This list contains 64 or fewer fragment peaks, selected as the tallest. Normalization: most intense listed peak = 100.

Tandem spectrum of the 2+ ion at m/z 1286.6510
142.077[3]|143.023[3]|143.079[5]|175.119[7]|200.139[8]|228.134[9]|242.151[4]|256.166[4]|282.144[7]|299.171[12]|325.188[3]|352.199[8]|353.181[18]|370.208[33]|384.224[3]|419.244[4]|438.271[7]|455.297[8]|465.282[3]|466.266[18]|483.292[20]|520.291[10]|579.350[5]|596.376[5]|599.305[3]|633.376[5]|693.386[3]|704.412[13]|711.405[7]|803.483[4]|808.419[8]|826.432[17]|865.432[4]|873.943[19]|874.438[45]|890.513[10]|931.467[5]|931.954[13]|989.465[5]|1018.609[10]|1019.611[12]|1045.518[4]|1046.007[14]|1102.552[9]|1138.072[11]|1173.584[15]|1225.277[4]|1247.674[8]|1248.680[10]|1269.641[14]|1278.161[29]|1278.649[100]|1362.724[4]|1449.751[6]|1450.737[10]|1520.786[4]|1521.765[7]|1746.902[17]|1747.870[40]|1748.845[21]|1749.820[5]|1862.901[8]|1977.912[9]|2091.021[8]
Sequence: QVAAILDDPEASDNDKSVALTMLR (confidence 99%)
Monoisotopic mass: 2571.2850 Da | Mass error: +0.9 ppm | Protein match: Fumarate hydratase class I (Amuc_2144, B2UPS4) | Protein positions: 69-92 | Protein's organism: Akkermansia muciniphila | Neutral mass: 2571.287 Da | Residues the ladder does not order: Q1-V2, P9-E10, N14-D15, M22-L23
Peak annotations: 175.119 y1, 419.244 y3, 520.291 y4, 633.376 y5, 704.412 y6, 803.483 y7, 890.513 y8, 1018.609 y9, 1247.674 y11, 1362.724 y12, 1449.751 y13, 1520.786 y14, 873.943 y16^2, 1045.518 y19^2, 228.134 b2, 299.171 b3, 370.208 b4, 483.292 b5, 596.376 b6, 711.405 b7, 826.432 b8, 865.432 y16-17^2, 282.144 b3-17, 352.199 b4-18, 353.181 b4-17, 465.282 b5-18, 466.266 b5-17, 579.350 b6-17, 693.386 b7-18, 808.419 b8-18, 200.139 a2, 455.297 a5, 242.151 internal VAA, 256.166 internal AAI, 1019.611 y9 13C, 1248.680 y11 13C

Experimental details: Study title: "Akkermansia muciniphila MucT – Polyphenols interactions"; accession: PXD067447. Sample source (organism): Akkermansia muciniphila ATCC BAA-835. The study examines how the gut bacterium Akkermansia muciniphila MucT adapts at the proteome level to dietary proanthocyanidins, with attention to iron acquisition and xenosiderophore uptake. Cultures were grown in basal medium with cranberry PACs, grape skin PACs, urolithin A or a vehicle control, in triplicate, and harvested after 12 and 21 hours. Experimental condition: strain: MucT (ATCC BAA-835); material: cells; medium: basal medium; treatment: vehicle control; time: 12 h. The proteins had been digested by trypsin. Acquisition details: instrument Orbitrap Exploris 480, fragmentation HCD.